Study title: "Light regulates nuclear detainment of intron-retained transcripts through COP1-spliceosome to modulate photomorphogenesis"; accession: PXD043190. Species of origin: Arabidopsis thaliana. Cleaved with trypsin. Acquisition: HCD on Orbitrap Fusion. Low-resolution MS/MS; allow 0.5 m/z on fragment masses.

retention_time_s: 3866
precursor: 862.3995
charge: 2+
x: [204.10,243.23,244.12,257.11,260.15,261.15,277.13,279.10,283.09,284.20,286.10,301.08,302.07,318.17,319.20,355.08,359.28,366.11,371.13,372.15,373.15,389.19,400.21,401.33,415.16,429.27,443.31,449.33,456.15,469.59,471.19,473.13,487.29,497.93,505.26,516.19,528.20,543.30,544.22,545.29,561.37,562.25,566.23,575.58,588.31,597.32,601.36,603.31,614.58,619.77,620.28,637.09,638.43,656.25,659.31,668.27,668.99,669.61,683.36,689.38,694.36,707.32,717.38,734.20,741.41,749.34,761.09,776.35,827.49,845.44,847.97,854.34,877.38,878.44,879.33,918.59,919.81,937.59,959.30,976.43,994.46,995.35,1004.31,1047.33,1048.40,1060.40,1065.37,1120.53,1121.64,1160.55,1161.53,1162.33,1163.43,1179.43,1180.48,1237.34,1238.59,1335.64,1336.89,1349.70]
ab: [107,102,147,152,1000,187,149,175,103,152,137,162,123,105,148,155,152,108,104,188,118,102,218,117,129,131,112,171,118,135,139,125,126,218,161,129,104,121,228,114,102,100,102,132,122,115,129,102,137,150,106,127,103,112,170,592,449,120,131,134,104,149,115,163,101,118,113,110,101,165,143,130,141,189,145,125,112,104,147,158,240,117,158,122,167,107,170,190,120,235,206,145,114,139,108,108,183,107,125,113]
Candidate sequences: {"ATQQDYSEAANWVIQ": 0.99}
Theoretical neutral mass: 1722.7849 Da | Precursor error: -0.3 ppm | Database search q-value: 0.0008 | Peptide ends: one end was not made by the enzyme
What each peak is: {"y2": 260.15, "b3-H2O": 283.09, "b3-NH3": 284.20, "b3": 301.08, "y3": 359.28, "b4": 429.27, "a5": 516.19, "b5": 544.22, "y4": 545.29, "y5": 659.31, "b6": 707.32, "b9": 994.46, "b9 13C": 995.35, "b10-NH3": 1048.40, "b10": 1065.37, "b11": 1179.43}